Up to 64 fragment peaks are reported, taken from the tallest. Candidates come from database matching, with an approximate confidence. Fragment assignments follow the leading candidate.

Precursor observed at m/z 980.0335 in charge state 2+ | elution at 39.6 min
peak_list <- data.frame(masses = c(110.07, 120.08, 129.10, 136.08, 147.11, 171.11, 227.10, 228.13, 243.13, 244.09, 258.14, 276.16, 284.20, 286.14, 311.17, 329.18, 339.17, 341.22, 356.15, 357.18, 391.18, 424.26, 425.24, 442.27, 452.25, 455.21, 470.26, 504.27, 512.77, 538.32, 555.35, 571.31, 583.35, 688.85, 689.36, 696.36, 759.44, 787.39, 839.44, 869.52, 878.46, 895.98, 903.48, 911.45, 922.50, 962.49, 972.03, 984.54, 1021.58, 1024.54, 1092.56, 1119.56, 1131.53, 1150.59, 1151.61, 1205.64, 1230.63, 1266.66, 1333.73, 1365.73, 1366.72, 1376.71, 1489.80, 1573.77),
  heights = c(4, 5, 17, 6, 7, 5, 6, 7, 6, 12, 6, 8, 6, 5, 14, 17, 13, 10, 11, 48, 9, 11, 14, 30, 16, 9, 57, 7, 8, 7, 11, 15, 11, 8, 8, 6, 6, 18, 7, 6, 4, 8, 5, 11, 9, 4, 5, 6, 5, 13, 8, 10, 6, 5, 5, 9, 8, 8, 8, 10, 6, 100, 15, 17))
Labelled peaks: 147.11 y1+ | 759.44 y7+ | 922.50 y8+ | 1021.58 y9+ | 1376.71 y12+ | 688.85 y12++ | 1489.80 y13+ | 244.09 b3+ | 357.18 b4+ | 470.26 b5+ | 583.35 b6+ | 129.10 y1-H2O+ | 339.17 b4-H2O+ | 452.25 b5-H2O+ | 329.18 a4+ | 442.27 a5+ | 555.35 a6+ | 171.11 int. GL | 227.10 int. PE | 228.13 int. GGL | 284.20 int. GLI | 341.22 int. QLV | 356.15 int. PEE | 455.21 int. PEEV | 136.08 immonium Y | 689.36 y12++ isotope
Top hit: EGGLIIPEEVYNSAQLVK (35%); else EGGIIIPEEVYNSAQIVK (30%); else EGGIIIPEEVYNSAQLVK (30%)

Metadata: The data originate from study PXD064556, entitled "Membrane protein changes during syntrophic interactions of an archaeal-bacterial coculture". Species listed for the study: Nitratidesulfovibrio vulgaris str. Hildenborough and Methanococcus maripaludis S2. Recorded for this sample: treatment: monoculture; material: whole cells; medium: CCMA medium, anaerobic, 37 °C; time: stationary phase. The protease used was trypsin. Acquisition: HCD on Orbitrap Exploris 480.